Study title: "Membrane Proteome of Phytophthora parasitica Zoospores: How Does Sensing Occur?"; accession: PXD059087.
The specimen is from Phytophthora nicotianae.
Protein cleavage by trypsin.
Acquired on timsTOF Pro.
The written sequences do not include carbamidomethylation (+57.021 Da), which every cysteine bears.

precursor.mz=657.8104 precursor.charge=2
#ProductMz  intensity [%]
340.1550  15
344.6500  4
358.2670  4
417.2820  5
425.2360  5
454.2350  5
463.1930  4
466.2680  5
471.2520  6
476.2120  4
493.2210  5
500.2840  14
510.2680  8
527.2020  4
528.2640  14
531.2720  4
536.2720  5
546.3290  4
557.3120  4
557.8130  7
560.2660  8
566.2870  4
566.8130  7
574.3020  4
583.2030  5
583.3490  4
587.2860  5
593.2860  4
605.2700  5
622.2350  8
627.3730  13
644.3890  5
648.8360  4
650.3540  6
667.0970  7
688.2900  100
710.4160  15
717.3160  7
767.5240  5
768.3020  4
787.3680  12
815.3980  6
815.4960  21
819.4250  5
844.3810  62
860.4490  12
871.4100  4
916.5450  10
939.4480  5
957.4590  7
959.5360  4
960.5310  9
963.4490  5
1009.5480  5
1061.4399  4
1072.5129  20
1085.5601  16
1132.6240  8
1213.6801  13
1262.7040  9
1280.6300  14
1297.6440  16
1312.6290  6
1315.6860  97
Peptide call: EIDIGVPDEN[Deamidated]GR
Posterior probability: 0.90
PTMs: deamidation on N10
Elemental formula: C54H87N15O23
Calculated monoisotopic mass: 1313.6099 Da
Share of listed intensity explained: 33%
Bonds covered: 6 of 11
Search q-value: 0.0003
Peaks accounted for: {"b3-H2O": 340.1550, "y6²⁺": 344.6500, "b4": 471.2520, "y4": 476.2120, "b5": 528.2640, "y11²⁺": 593.2860, "y6": 688.2900, "y7": 787.3680, "y8": 844.3810, "y9-H2O": 939.4480, "y9": 957.4590}